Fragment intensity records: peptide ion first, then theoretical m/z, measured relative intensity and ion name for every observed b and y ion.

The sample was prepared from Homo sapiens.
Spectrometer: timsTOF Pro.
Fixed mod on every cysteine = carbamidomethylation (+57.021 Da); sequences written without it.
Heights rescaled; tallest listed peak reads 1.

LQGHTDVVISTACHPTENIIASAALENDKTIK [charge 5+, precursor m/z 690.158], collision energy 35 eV
260.1969[0.97] "y2",
326.6561[0.53] "b6 2+",
436.2303[1.00] "b4",
482.2665[0.68] "b9 2+",
489.3395[0.49] "y4",
537.2780[0.40] "b5",
576.3064[0.40] "b11 2+",
595.3248[0.48] "y11 2+",
604.3665[0.37] "y5",
652.3049[0.52] "b6",
751.3734[0.48] "b7",
847.4520[0.30] "y7",
850.4418[0.06] "b8",
960.5360[0.37] "y8",
1031.5731[0.17] "y9",
1037.5048[0.59] "b19 2+",
1094.0468[0.61] "b20 2+",
1189.6423[0.19] "y11",
1208.5999[0.19] "b23 2+"

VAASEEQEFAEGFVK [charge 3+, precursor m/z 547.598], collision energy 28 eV
329.1819[0.37] "b4",
393.2496[0.33] "y3",
399.2133[0.34] "y7 2+",
450.2711[0.31] "y4",
458.2245[0.35] "b5",
579.3137[0.87] "y5",
587.2672[0.56] "b6",
650.3508[0.54] "y6",
715.3257[0.55] "b7",
797.4192[0.30] "y7",
844.3683[1.00] "b8",
926.4618[0.26] "y8",
1054.5204[0.21] "y9"

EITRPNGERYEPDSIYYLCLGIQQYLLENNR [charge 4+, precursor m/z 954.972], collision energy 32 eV
403.2048[0.60] "y3",
525.2723[0.74] "y8 2+",
532.2474[0.77] "y4",
645.3315[0.49] "y5",
645.8437[0.73] "y10 2+",
673.3284[0.51] "b11 2+",
758.4155[0.14] "y6",
810.9117[0.58] "y13 2+",
921.4789[0.66] "y7",
960.9579[1.00] "b16 2+",
1042.4896[0.60] "b17 2+",
1049.5375[0.24] "y8",
1099.0316[0.93] "b18 2+",
1177.5961[0.62] "y9",
1179.0470[0.26] "b19 2+",
1235.5890[0.30] "b20 2+",
1264.0997[0.50] "b21 2+",
1320.6417[0.74] "b22 2+"

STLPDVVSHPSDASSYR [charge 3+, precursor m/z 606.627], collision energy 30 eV
425.2143[0.42] "y3",
510.2307[0.60] "y9 2+",
583.2834[0.25] "y5",
618.2988[0.26] "b12 2+",
652.8151[0.33] "y12 2+",
653.8173[0.41] "b13 2+",
698.3104[0.25] "y6",
710.3286[0.43] "y13 2+",
758.8550[1.00] "y14 2+",
785.3424[0.37] "y7",
815.3970[0.57] "y15 2+",
882.3952[0.46] "y8",
1019.4541[0.31] "y9",
1106.4861[0.16] "y10",
1205.5546[0.18] "y11"

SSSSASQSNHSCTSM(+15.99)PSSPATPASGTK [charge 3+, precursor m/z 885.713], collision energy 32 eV
305.1819[0.75] "y3",
560.3038[1.00] "y6",
704.7733[0.98] "b14 2+",
778.2910[0.79] "b15 2+",
829.4414[0.94] "y9",
1010.9386[0.67] "y20 2+",
1096.9446[0.89] "b22 2+",
1100.5582[0.56] "y12",
1247.5936[0.10] "y13"

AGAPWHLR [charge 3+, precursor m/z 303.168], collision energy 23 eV
213.1346[0.84] "y3 2+",
306.1743[1.00] "y4 2+",
425.2619[0.93] "y3",
611.3412[0.62] "y4",
708.3940[0.61] "y5",
779.4311[0.64] "y6"

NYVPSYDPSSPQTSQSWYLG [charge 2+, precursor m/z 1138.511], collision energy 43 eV
278.1135[0.50] "b2",
352.1867[0.69] "y3",
377.1819[1.00] "b3",
474.2347[0.47] "b4",
538.2660[0.66] "y4",
561.2667[0.08] "b5",
625.2980[0.67] "y5",
724.3301[0.60] "b6",
753.3566[0.46] "y6",
839.3570[0.17] "b7",
840.3887[0.48] "y7",
941.4363[0.40] "y8",
1023.4418[0.44] "b9",
1110.4739[0.45] "b10",
1166.5476[0.37] "y10",
1253.5797[0.36] "y11",
1335.5852[0.26] "b12",
1437.6644[0.48] "y13"

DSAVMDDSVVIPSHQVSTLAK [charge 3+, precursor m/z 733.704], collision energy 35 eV
274.1034[0.49] "b3",
373.1718[0.71] "b4",
504.2122[0.46] "b5",
519.3137[0.63] "y5",
534.2958[1.00] "y10 2+",
618.3821[0.36] "y6",
791.3643[0.38] "b15 2+",
848.4492[0.58] "y16 2+",
913.9695[0.68] "y17 2+",
963.5037[0.72] "y18 2+",
970.5316[0.60] "y9",
999.0222[0.48] "y19 2+",
1067.5844[0.39] "y10",
1180.6685[0.11] "y11"

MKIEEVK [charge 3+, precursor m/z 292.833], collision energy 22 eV
373.2268[0.37] "b3",
375.2238[0.71] "y3",
502.2694[1.00] "b4",
504.2664[0.44] "y4",
617.3505[0.09] "y5"

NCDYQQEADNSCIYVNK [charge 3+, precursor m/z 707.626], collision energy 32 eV
261.1557[0.40] "y2",
262.1474[0.18] "y4 2+",
275.0808[0.28] "b2",
360.2242[0.72] "y3",
390.1078[0.49] "b3",
442.2207[0.39] "y7 2+",
499.2422[0.30] "y8 2+",
523.2875[0.98] "y4",
553.1711[0.48] "b4",
636.3715[1.00] "y5",
656.7955[0.35] "y11 2+",
681.2297[0.59] "b5",
720.8248[0.21] "y12 2+",
796.4022[0.30] "y6",
809.2883[0.58] "b6",
883.4342[0.28] "y7",
938.3309[0.33] "b7",
997.4771[0.10] "y8",
1009.3680[0.12] "b8",
1112.5040[0.14] "y9",
1124.3949[0.31] "b9",
1183.5413[0.15] "y10",
1238.4379[0.16] "b10",
1325.4698[0.19] "b11"

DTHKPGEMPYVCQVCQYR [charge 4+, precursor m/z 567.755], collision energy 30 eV
338.1823[0.10] "y2",
354.1408[0.45] "b3",
448.7002[0.43] "b8 2+",
466.2408[0.27] "y3",
482.2358[0.17] "b4",
497.2266[0.39] "b9 2+",
556.7524[0.44] "y8 2+",
578.7582[0.49] "b10 2+",
579.2885[0.28] "b5",
626.2715[1.00] "y4",
628.2924[0.28] "b11 2+",
636.3100[0.26] "b6",
708.3077[0.37] "b12 2+",
725.3399[0.34] "y5",
765.3526[0.21] "b7",
853.3985[0.36] "y6",
896.3931[0.31] "b8",
993.4459[0.22] "b9",
1255.5776[0.12] "b11"

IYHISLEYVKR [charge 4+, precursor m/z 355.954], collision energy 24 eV
303.2139[1.00] "y2",
347.6978[0.77] "y5 2+",
402.2823[0.39] "y3",
404.2398[0.70] "y6 2+",
414.2136[0.67] "b3",
565.3456[0.86] "y4",
694.3882[0.45] "y5",
807.4723[0.25] "y6",
894.5043[0.47] "y7"